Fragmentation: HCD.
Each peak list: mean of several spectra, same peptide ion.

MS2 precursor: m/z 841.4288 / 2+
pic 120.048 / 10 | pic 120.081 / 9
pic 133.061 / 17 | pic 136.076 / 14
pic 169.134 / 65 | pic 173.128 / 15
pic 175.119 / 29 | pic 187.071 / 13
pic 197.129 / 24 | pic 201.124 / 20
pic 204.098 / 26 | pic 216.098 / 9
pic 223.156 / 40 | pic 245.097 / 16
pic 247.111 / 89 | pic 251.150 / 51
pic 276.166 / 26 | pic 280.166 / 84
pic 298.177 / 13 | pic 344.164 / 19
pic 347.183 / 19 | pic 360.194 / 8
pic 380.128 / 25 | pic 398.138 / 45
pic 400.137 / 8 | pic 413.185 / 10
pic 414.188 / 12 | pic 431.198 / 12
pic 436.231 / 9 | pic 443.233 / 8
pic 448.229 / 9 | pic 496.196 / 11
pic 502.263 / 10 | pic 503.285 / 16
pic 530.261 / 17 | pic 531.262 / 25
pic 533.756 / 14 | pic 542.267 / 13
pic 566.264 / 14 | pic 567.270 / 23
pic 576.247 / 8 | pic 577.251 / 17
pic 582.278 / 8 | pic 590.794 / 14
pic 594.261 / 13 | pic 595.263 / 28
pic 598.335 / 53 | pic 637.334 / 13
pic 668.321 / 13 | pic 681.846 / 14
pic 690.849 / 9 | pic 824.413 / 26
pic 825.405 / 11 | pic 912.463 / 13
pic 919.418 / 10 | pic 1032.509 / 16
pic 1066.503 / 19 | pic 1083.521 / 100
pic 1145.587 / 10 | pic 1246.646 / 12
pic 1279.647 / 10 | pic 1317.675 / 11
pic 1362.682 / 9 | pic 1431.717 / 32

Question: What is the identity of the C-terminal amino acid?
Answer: R = arginine.

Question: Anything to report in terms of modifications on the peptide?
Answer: Yes, the peptide is modified: deamidation on N8.

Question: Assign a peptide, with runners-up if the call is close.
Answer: HLNATIIN[Deamidated]EGDINTR (prob. 95%)

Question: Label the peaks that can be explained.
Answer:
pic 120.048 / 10 none | pic 120.081 / 9 none
pic 133.061 / 17 none | pic 136.076 / 14 none
pic 169.134 / 65 none | pic 173.128 / 15 none
pic 175.119 / 29 y(1) | pic 187.071 / 13 none
pic 197.129 / 24 none | pic 201.124 / 20 none
pic 204.098 / 26 none | pic 216.098 / 9 none
pic 223.156 / 40 a(2) | pic 245.097 / 16 none
pic 247.111 / 89 none | pic 251.150 / 51 b(2)
pic 276.166 / 26 y(2) | pic 280.166 / 84 none
pic 298.177 / 13 none | pic 344.164 / 19 none
pic 347.183 / 19 b(3)-H2O | pic 360.194 / 8 none
pic 380.128 / 25 none | pic 398.138 / 45 none
pic 400.137 / 8 none | pic 413.185 / 10 none
pic 414.188 / 12 none | pic 431.198 / 12 none
pic 436.231 / 9 b(4) | pic 443.233 / 8 none
pic 448.229 / 9 none | pic 496.196 / 11 none
pic 502.263 / 10 none | pic 503.285 / 16 y(4)
pic 530.261 / 17 none | pic 531.262 / 25 none
pic 533.756 / 14 none | pic 542.267 / 13 none
pic 566.264 / 14 none | pic 567.270 / 23 none
pic 576.247 / 8 none | pic 577.251 / 17 none
pic 582.278 / 8 none | pic 590.794 / 14 none
pic 594.261 / 13 none | pic 595.263 / 28 none
pic 598.335 / 53 none | pic 637.334 / 13 none
pic 668.321 / 13 none | pic 681.846 / 14 none
pic 690.849 / 9 none | pic 824.413 / 26 none
pic 825.405 / 11 none | pic 912.463 / 13 none
pic 919.418 / 10 y(8) | pic 1032.509 / 16 y(9)
pic 1066.503 / 19 none | pic 1083.521 / 100 none
pic 1145.587 / 10 y(10) | pic 1246.646 / 12 y(11)
pic 1279.647 / 10 none | pic 1317.675 / 11 y(12)
pic 1362.682 / 9 none | pic 1431.717 / 32 y(13)